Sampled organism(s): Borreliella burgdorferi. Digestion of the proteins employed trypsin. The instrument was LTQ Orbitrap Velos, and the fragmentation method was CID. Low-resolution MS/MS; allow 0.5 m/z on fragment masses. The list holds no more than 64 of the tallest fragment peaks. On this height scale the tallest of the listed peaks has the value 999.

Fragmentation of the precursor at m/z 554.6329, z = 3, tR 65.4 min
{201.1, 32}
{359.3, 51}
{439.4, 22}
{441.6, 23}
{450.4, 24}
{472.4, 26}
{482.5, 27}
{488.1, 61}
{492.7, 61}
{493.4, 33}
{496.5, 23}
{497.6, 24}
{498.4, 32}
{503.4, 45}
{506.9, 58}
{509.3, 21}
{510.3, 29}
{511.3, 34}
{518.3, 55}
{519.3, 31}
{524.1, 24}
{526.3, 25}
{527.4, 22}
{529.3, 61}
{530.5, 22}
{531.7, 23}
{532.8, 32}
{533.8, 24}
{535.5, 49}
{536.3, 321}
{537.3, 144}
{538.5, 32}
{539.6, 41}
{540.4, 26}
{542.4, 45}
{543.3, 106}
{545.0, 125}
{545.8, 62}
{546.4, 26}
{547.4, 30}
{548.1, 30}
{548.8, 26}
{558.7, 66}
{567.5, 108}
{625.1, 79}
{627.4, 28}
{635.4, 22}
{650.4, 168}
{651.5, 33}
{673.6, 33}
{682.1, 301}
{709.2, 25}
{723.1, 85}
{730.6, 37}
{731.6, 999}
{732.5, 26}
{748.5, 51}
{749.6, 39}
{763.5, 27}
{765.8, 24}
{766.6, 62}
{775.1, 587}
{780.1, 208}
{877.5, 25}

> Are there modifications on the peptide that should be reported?
No, none.

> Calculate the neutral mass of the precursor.
Multiplying (m/z − 1.00728) by 3 gives a neutral mass of 1660.877 Da.

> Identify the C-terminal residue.
K (lysine).

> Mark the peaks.
y_5 at 650.4, y_6 at 763.5, y_7 at 877.5, y_9 2+ at 567.5, y_11 2+ at 682.1, y_12 2+ at 731.6, y_13 2+ at 775.1, b_2 at 201.1, b_5 at 529.3, b_5 isotope at 530.5, y_5 isotope at 651.5

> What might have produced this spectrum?
LSVNDQKNLFNLEK
Confidence: confident

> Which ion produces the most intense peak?
m/z 731.6 is labelled y_12 2+, which refers to the last 12 residues (VNDQKNLFNLEK), charge 2+.

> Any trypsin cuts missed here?
1 missed, following K7.